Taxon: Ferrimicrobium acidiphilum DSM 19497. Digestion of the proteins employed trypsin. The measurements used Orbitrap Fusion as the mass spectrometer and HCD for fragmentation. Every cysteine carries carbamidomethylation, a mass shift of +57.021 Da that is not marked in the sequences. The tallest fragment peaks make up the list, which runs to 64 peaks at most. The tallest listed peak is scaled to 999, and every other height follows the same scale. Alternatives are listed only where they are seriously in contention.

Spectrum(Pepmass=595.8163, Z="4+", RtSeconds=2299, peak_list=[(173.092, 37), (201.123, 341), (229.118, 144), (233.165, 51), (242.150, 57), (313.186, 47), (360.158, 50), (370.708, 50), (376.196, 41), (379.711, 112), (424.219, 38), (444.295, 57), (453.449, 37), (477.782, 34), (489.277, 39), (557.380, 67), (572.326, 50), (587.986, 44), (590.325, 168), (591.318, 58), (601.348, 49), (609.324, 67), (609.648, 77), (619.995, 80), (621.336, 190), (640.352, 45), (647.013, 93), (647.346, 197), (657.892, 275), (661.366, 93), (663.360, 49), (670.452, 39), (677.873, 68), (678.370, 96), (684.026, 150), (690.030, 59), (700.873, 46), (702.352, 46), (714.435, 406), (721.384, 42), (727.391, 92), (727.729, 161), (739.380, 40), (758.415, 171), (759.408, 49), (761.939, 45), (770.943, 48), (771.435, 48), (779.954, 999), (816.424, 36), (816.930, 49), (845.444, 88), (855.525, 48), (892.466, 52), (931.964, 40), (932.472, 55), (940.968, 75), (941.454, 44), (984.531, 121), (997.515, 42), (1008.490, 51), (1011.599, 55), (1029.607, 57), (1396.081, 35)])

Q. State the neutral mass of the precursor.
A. 2379.236 Da, found by subtracting 1.00728 from the m/z and multiplying the difference by 4.

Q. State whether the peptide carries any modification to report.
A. Yes, report oxidation on M15.

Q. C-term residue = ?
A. Arginine, i.e. R.

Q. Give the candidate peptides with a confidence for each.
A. {"EALQLGHNYIGTEHM[Oxidation]LLGLVR": "confident"}

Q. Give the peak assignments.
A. 444.30: y_4, 557.38: y_5 +L, 670.45: y_6 +L, 477.78: y_8^2+ +HM[Oxidation], 621.34: y_11^2+ +GTE, 677.87: y_12^2+ +I, 759.41: y_13^2+ +Y, 816.42: y_14^2+ +N, 609.32: y_16^3+ +GH, 647.01: y_17^3+ +L, 727.39: y_19^3+ +LQ, 424.22: b_4-H2O, 1008.49: b_9-H2O, 173.09: a_2, 591.32: precursor-H2O^4+, 647.35: y_17^3+ M+1, 678.37: y_12^2+ M+1, 727.73: y_19^3+ M+1, 816.93: y_14^2+ M+1

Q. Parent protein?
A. ATP-dependent Clp protease ATP-binding subunit ClpC1 (clpC1, A0A0D8FUM5), residues 107 to 127.

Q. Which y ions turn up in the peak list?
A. y4, y5, y6, y8, y11, y12, y13, y14, y16, y17 and y19.

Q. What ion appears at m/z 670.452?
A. That peak, m/z 670.452, is y_6: the last 6 residues (LLGLVR), charge 1+.

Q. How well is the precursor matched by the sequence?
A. m/z (calc) = 595.8165; error = -0.3 ppm.